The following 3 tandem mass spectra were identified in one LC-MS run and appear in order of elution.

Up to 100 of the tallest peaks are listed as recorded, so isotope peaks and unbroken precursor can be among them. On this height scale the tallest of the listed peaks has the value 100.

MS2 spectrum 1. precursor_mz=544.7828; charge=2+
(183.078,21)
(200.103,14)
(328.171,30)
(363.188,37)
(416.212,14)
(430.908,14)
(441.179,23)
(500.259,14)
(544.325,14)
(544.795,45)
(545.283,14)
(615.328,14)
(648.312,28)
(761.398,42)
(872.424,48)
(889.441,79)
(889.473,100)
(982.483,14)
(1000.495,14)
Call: AQQIVDATDK
Estimated confidence: probable, 90%
Other candidates: none found
Modifications: none
Bonds covered: 4 of 9
Annotation:
b2-NH3 183.078
b2 200.103
y3 363.188
y4-H2O 416.212
y9-H2O 2+ 500.259
y6 648.312
y7 761.398
y8-NH3 872.424
y8 889.473
y9-NH3 1000.495

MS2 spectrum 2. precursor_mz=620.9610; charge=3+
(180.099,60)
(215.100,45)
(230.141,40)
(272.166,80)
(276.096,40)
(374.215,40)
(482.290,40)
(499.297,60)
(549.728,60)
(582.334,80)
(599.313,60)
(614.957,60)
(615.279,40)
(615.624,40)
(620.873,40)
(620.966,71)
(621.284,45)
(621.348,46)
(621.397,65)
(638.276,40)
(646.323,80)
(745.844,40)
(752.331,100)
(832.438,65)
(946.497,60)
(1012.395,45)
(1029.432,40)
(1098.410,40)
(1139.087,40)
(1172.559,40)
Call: LM[Oxidation]TEFNYNSVM[Oxidation]QVPR
Estimated confidence: probable, 90%
Other candidates: none found
Modifications: oxidation on M2 and oxidation on M11
Bonds covered: 6 of 14
Annotation:
y2 272.166
y4 499.297
y5-CH4SO 582.334
prec-H2O 3+ 614.957
prec-NH3 3+ 615.279
b5 638.276
y5 646.323
b6 752.331
y7 832.438
b8-NH3 1012.395
b8 1029.432

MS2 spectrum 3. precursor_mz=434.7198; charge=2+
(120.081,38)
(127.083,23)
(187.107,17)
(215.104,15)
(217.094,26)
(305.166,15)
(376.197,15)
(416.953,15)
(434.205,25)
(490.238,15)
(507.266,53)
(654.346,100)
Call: DVFNAFR
Estimated confidence: probable, 90%
Other candidates: none found
Modifications: none
Bonds covered: 2 of 6
Annotation:
immonium F 120.081
a2 187.107
b2 215.104
y2-NH3 305.166
y3-NH3 376.197
y4-NH3 490.238
y4 507.266
y5 654.346

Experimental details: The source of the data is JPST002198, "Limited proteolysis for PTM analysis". A mycobacterial DNA-binding protein with a long lysine-rich intrinsically disordered region was analysed for post-translational modifications by limited trypsin proteolysis. The native mycobacterial protein was compared with a recombinant version expressed in E. coli, which lacked the lysine methylation. The digest was prepared with trypsin. The mass spectrometer used for acquisition was TripleTOF 5600.